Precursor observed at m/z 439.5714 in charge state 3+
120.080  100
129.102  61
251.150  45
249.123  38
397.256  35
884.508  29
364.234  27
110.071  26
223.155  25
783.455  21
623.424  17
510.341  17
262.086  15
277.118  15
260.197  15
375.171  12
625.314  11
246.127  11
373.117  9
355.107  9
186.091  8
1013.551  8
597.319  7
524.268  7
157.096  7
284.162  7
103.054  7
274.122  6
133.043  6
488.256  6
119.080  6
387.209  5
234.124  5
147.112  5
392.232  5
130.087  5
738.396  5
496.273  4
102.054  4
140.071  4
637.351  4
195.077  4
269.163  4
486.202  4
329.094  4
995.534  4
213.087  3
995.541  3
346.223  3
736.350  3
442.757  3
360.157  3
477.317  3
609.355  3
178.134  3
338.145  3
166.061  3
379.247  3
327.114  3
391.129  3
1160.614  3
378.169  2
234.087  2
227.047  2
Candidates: {"GVFETC(cam)LLHLK": 0.99}
Elemental formula: C60H97N15O16S
Monoisotopic mass: 1315.6958 Da
Explained intensity: 83%
Bond coverage: 9 of 10
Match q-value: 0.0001
Taxon: Oryctolagus cuniculus
Residues the ladder does not order: G1-V2
Fragment assignments:
102.054  imm(E)
110.071  imm(H)
120.080  imm(F)
129.102  a2
130.087  y1-NH3
133.043  imm(C(cam))
147.112  y1
157.096  b2
223.155  internal LH-CO
246.127  internal C(cam)L-CO
249.123  internal FE-CO
251.150  internal LH
260.197  y2
262.086  internal TC(cam)
274.122  internal C(cam)L
277.118  internal FE
360.157  internal FET-H2O
364.234  internal LLH
373.117  internal ETC(cam)-H2O
375.171  internal TC(cam)L
378.169  internal FET
379.247  y3-H2O
387.209  internal C(cam)LL
391.129  internal ETC(cam)
392.232  y6 2+
397.256  y3
442.757  y7 2+
477.317  internal LLHL
488.256  internal TC(cam)LL
510.341  y4
524.268  internal C(cam)LLH
623.424  y5
783.455  y6
884.508  y7
995.534  y8-H2O
1013.551  y8
1160.614  y9

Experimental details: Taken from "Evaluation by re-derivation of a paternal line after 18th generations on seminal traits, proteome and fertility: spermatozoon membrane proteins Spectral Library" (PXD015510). Species: Oryctolagus cuniculus cuniculus. The study asks whether 18 generations of selection for daily growth in a paternal rabbit line changed seminal traits, seminal plasma and sperm proteome, and fertility, comparing two groups re-derived from vitrified embryos. This dataset is the spectral library for spermatozoon membrane proteins, built from a pool of all membrane samples. The sample: strain: paternal line R; material: spermatozoa. The digest was prepared with trypsin. Instrument | TripleTOF 5600.